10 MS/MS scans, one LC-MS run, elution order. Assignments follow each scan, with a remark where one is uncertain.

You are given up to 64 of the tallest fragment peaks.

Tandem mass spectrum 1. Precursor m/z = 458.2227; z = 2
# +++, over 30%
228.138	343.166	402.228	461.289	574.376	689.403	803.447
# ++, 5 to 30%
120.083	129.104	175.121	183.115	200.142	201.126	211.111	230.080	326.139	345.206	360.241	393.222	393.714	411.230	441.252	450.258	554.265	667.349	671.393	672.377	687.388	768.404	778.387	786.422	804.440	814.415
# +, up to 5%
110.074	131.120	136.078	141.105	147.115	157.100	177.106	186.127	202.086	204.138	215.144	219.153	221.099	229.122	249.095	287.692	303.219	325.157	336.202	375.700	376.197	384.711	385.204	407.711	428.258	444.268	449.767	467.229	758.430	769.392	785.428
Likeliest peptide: M[+15.9949]TLSYER [0.90]
Modified residues: oxidation on M1 | Backbone bonds with an ion: 5 of 6 | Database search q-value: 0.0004 | Protein: Universal stress protein (BTBSAS_10282, A0A1D2JZV5) | Position in protein: 1-7
Peak identities: [(175.12, "y1"), (467.23, "y3"), (554.27, "y4"), (667.35, "y5"), (768.40, "y6"), (384.71, "y6 2+"), (249.10, "b2"), (375.70, "y6-H2O 2+"), (376.20, "y6-NH3 2+"), (221.10, "a2"), (136.08, "Imm-Y")]

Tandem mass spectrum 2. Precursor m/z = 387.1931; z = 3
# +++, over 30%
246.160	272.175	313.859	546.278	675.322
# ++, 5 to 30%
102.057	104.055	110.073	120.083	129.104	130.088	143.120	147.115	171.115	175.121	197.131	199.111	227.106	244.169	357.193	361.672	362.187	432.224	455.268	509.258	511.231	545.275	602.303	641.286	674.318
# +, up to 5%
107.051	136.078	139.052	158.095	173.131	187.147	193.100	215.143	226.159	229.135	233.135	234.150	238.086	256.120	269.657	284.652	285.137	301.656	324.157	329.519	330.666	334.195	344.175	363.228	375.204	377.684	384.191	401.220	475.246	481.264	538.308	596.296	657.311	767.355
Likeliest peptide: EIHFSNGEAR [0.90]
Modified residues: none | Backbone bonds with an ion: 5 of 9 | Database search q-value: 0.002 | Protein: Uncharacterized protein (CNY62_07655, A0A1D2LNY8) | Position in protein: 73-82
Peak identities: [(175.12, "y1"), (246.16, "y2"), (375.20, "y3"), (432.22, "y4"), (344.18, "y9 3+"), (158.10, "y1-NH3"), (357.19, "y3-H2O"), (362.19, "b3-H2O"), (509.26, "b4-H2O"), (767.36, "b7-H2O"), (102.06, "a1"), (215.14, "a2"), (110.07, "Imm-H"), (120.08, "Imm-F")]

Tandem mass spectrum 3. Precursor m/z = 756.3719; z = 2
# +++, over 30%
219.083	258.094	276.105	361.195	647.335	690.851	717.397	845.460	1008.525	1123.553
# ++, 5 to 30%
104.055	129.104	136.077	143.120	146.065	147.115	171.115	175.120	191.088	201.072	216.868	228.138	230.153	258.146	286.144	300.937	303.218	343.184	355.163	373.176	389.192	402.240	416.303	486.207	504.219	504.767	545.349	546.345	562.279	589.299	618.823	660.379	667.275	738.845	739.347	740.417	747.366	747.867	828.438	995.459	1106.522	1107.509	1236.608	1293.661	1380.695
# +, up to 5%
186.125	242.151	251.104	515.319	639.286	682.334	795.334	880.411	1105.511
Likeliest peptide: MSGIDYQGDEIRK [0.99]
Modified residues: none | Backbone bonds with an ion: 12 of 12 | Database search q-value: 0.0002 | Protein: Potassium-transporting ATPase ATP-binding subunit (kdpB, A0A2X0RXI4) | Position in protein: 384-396
Peak identities: [(147.12, "y1"), (303.22, "y2"), (416.30, "y3"), (545.35, "y4"), (660.38, "y5"), (717.40, "y6"), (845.46, "y7"), (1008.53, "y8"), (504.77, "y8 2+"), (1123.55, "y9"), (562.28, "y9 2+"), (618.82, "y10 2+"), (1293.66, "y11"), (647.34, "y11 2+"), (1380.70, "y12"), (690.85, "y12 2+"), (219.08, "b2"), (276.11, "b3"), (389.19, "b4"), (504.22, "b5"), (129.10, "y1-H2O"), (828.44, "y7-NH3"), (1106.52, "y9-NH3"), (682.33, "y12-NH3 2+"), (201.07, "b2-H2O"), (258.09, "b3-H2O"), (486.21, "b5-H2O"), (191.09, "a2"), (361.20, "a4"), (747.37, "prec-H2O 2+"), (143.12, "internal-GI-CO"), (171.12, "internal-GI"), (258.15, "internal-SGI"), (286.14, "internal-GID"), (373.18, "internal-SGID"), (104.06, "Imm-M"), (136.08, "Imm-Y"), (747.87, "prec-H2O 2+ isotope")]

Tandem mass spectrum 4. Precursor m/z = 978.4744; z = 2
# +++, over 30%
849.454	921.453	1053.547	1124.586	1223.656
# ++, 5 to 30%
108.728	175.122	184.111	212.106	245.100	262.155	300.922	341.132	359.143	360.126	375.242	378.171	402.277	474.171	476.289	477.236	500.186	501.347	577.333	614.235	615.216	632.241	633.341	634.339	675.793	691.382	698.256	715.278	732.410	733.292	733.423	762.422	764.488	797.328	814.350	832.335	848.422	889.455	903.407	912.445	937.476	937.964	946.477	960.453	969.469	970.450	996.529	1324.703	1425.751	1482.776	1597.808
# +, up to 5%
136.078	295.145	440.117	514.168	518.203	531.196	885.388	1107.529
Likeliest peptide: NPM[+15.9949]DGTTVAGFSANTTISR [0.99]
Modified residues: oxidation on M3 | Backbone bonds with an ion: 18 of 18 | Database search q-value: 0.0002 | Protein: Polyisoprenoid-binding protein (BTBSAS_160019, A0A1D2LJM3) | Position in protein: 126-144
Peak identities: [(175.12, "y1"), (262.16, "y2"), (375.24, "y3"), (476.29, "y4"), (577.33, "y5"), (691.38, "y6"), (762.42, "y7"), (849.45, "y8"), (996.53, "y9"), (1053.55, "y10"), (1124.59, "y11"), (1223.66, "y12"), (1324.70, "y13"), (1425.75, "y14"), (1482.78, "y15"), (1597.81, "y16"), (921.45, "y18 2+"), (212.11, "b2"), (359.14, "b3"), (474.17, "b4"), (531.20, "b5"), (632.24, "b6"), (733.29, "b7"), (903.41, "b9"), (889.46, "y18-CH4SO 2+"), (912.45, "y18-H2O 2+"), (295.15, "b3-CH4SO"), (341.13, "b3-H2O"), (514.17, "b5-NH3"), (614.24, "b6-H2O"), (615.22, "b6-NH3"), (715.28, "b7-H2O"), (814.35, "b8-H2O"), (885.39, "b9-H2O"), (184.11, "a2"), (946.48, "prec-CH4SO 2+"), (969.47, "prec-H2O 2+"), (245.10, "internal-PM[+15.9949]"), (360.13, "internal-PM[+15.9949]D")]

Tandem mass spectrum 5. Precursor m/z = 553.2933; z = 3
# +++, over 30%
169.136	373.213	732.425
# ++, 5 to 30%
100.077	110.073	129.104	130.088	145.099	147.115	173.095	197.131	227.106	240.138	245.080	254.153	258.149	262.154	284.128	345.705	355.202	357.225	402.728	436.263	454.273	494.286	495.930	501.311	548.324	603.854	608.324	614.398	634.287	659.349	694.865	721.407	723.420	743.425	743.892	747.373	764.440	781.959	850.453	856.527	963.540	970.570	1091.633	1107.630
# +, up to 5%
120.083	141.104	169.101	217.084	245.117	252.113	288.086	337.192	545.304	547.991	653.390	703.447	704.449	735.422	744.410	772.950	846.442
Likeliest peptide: ATPADIDKVIENESR [0.90]
Modified residues: none | Backbone bonds with an ion: 7 of 14 | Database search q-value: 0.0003
Peak identities: [(262.15, "y2"), (634.29, "y5"), (747.37, "y6"), (846.44, "y7"), (659.35, "y11 2+"), (694.87, "y12 2+"), (495.93, "y13 3+"), (173.10, "b2"), (145.10, "a2")]

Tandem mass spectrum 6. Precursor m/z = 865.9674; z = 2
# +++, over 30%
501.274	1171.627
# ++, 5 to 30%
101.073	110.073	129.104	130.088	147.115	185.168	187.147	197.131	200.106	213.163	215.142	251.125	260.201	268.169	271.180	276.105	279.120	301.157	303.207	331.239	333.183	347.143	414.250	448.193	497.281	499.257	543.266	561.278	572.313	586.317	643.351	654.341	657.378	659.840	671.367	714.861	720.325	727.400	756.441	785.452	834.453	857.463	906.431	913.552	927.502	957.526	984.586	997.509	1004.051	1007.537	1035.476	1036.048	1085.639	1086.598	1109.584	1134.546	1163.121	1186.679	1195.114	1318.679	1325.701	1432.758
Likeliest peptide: AAGVDMTTAKPIEDALK [0.99]
Modified residues: none | Backbone bonds with an ion: 10 of 16 | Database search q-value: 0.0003 | Protein: Oligopeptidase F (pepF, A0A1D2KUE0) | Position in protein: 570-586
Peak identities: [(147.12, "y1"), (260.20, "y2"), (331.24, "y3"), (785.45, "y7"), (913.55, "y8"), (984.59, "y9"), (1085.64, "y10"), (1186.68, "y11"), (1432.76, "y13"), (200.11, "b3"), (129.10, "y1-H2O"), (130.09, "y1-NH3"), (671.37, "y6-NH3")]

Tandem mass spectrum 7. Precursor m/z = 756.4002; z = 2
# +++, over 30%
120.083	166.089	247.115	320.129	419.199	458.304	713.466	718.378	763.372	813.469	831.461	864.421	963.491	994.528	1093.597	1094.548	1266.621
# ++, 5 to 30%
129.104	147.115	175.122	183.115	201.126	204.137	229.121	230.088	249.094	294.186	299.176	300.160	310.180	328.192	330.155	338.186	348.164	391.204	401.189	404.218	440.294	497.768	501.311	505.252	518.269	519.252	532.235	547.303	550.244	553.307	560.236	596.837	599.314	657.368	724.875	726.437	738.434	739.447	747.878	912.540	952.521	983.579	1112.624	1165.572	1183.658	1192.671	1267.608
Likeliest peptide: DGFVVYIGRPTC[+57.0215]K [0.99]
Modified residues: carbamidomethylation on C12 | Backbone bonds with an ion: 7 of 12 | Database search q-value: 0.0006
Peak identities: [(147.12, "y1"), (505.25, "y4"), (718.38, "y6"), (831.46, "y7"), (994.53, "y8"), (497.77, "y8 2+"), (1093.60, "y9"), (547.30, "y9 2+"), (1192.67, "y10"), (596.84, "y10 2+"), (320.13, "b3"), (419.20, "b4"), (518.27, "b5"), (129.10, "y1-H2O"), (401.19, "b4-H2O"), (391.20, "a4"), (747.88, "prec-NH3 2+"), (120.08, "Imm-F")]

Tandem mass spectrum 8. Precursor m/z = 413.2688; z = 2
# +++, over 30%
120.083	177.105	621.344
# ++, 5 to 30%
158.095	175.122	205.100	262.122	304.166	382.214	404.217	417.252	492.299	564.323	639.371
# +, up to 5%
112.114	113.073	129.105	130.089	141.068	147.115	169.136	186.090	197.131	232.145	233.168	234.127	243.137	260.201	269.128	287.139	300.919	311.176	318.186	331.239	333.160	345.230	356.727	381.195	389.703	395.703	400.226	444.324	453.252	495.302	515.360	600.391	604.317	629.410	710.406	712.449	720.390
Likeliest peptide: GNPLALIK [0.90]
Modified residues: none | Backbone bonds with an ion: 5 of 7 | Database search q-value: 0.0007 | Protein: DUF4365 domain-containing protein (KIJ07_07080, A0ABS7V4Y1) | Position in protein: 429-436
Peak identities: [(147.12, "y1"), (260.20, "y2"), (444.32, "y4"), (269.13, "b3"), (382.21, "b4"), (453.25, "b5"), (129.11, "y1-H2O"), (130.09, "y1-NH3")]
Probable second peptide in the scan: NAFFLGR (2+, m/z 412.73): y1 175.12, b2 186.09, y2 232.15, b3 333.16, y3 345.23, y4 492.30, y5 639.37, y6 710.41

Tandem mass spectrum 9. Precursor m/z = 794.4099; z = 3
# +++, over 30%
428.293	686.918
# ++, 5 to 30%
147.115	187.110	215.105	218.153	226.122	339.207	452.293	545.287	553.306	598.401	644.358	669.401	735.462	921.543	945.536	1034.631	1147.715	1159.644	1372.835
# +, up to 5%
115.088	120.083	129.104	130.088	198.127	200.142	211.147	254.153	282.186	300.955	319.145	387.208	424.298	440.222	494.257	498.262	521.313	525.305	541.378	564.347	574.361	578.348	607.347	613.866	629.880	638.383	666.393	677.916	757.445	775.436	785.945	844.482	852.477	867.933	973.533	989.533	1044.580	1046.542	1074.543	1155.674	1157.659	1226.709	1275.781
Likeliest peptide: GTIFVEPGTEIYEGMIVGQNAR [0.60]; other [0.40]
Peak identities: [(545.29, "y5"), (644.36, "y6"), (757.45, "y7"), (1074.54, "y10"), (867.93, "y16 2+"), (1046.54, "y19-H2O 2+"), (254.15, "b3-H2O"), (120.08, "Imm-F")]
Probable second peptide in the scan: DVPQLIWHGLPLAK (2+, m/z 793.97): y1 147.12, b2 215.11, y2 218.15, y4 428.29, b4 440.22, y5 541.38, b5 553.31, y6 598.40, b6 666.39, y7 735.46, b7 852.48, y8 921.54, b8 989.53, y9 1034.63, y10 1147.72, b10 1159.64, y11 1275.78, y12 1372.84

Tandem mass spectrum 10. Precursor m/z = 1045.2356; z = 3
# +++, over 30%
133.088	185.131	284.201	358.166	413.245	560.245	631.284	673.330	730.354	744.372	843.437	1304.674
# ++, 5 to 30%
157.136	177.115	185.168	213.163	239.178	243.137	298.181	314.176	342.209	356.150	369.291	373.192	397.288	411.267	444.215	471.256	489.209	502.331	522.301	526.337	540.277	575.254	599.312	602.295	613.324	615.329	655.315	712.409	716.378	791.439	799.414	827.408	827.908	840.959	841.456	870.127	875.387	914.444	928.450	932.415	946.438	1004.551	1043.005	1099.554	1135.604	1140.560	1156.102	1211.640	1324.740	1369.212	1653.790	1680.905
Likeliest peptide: ALVIEPTVLLC[+57.0215]DEPTSALDEQHTVEILK [0.90]
Modified residues: carbamidomethylation on C11 | Backbone bonds with an ion: 11 of 27 | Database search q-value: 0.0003
Peak identities: [(502.33, "y4"), (1211.64, "y10"), (1680.91, "y15"), (840.96, "y15 2+"), (1043.01, "y18 2+"), (1099.55, "y19 2+"), (1156.10, "y20 2+"), (1304.67, "y23 2+"), (1369.21, "y24 2+"), (185.13, "b2"), (284.20, "b3"), (397.29, "b4"), (526.34, "b5"), (1324.74, "b12"), (157.14, "a2"), (369.29, "a4"), (298.18, "internal-PTV"), (342.21, "internal-VIE"), (358.17, "internal-LDE"), (411.27, "internal-PTVL"), (841.46, "y15 2+ isotope")]

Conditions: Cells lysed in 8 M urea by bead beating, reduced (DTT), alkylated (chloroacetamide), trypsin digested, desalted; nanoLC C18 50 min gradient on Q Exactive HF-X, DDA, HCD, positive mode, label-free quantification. Sample conditions: material: bacterial cells; medium: meat simulation medium; time: exponential growth phase. The protein sample was treated with trypsin for digestion. Mass spectrometer: Q Exactive HF-X. Fragmentation method: HCD.